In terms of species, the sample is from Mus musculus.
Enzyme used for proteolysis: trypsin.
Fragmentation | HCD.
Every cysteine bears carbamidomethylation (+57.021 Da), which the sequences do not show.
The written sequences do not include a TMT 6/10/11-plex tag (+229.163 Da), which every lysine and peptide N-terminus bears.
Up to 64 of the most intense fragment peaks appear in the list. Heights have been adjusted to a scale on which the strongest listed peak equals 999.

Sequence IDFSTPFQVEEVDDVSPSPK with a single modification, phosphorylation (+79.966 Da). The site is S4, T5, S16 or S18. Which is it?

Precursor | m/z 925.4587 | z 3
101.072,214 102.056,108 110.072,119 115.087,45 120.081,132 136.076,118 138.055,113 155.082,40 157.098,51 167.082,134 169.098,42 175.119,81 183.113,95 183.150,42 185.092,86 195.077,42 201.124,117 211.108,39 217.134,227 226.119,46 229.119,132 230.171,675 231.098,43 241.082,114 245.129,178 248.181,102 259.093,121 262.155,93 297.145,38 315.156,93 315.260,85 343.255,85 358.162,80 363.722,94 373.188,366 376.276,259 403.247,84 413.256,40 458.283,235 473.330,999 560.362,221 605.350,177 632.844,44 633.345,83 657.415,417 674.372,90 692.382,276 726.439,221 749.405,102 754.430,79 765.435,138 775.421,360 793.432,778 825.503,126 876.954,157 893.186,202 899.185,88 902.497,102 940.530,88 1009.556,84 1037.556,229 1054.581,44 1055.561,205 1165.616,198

There is a fit between y3+ at 560.362 and y4+ at 657.415 and S16, and none between y3+ at 560.362 and y4+ at 657.415 and S18. The ions b5+ at 793.432, b7+ at 1037.556 and b8+ at 1165.616 fit S16 and not T5. For b4+ at 692.382, b5+ at 793.432 and b7+ at 1037.556, S16 gives a match and placement on S4 gives none. S16 is the site: IDFSTPFQVEEVDDVS(ph)PSPK.

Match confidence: high
Interpreted peaks: 101.07 (Q immonium) | 102.06 (E immonium) | 120.08 (F immonium) | 157.10 (internal-PS-CO) | 167.08 (internal-PS-H2O) | 185.09 (internal-PS) | 201.12 (internal-VE-CO) | 211.11 (internal-VE-H2O) | 217.13 (internal-PF-CO) | 229.12 (internal-VE) | 230.17 (cleaved tag) | 231.10 (internal-EE-CO) | 241.08 (internal-EE-H2O) | 245.13 (internal-PF) | 259.09 (internal-EE) | 315.26 (a1+) | 343.26 (b1+) | 358.16 (internal-VEE) | 363.72 (y5-H3PO4++) | 373.19 (internal-PFQ) | 376.28 (y1+) | 413.26 (y6-H3PO4++) | 458.28 (b2+) | 473.33 (y2+) | 560.36 (y3+) | 605.35 (b3+) | 657.42 (y4+) | 674.37 (b4-H2O+) | 692.38 (b4+) | 726.44 (y5-H3PO4+) | 765.44 (a5+) | 775.42 (b5-H2O+) | 793.43 (b5+) | 825.50 (y6-H3PO4+) | 940.53 (y7-H3PO4+) | 1009.56 (a7+) | 1037.56 (b7+) | 1055.56 (y8-H3PO4+) | 1165.62 (b8+)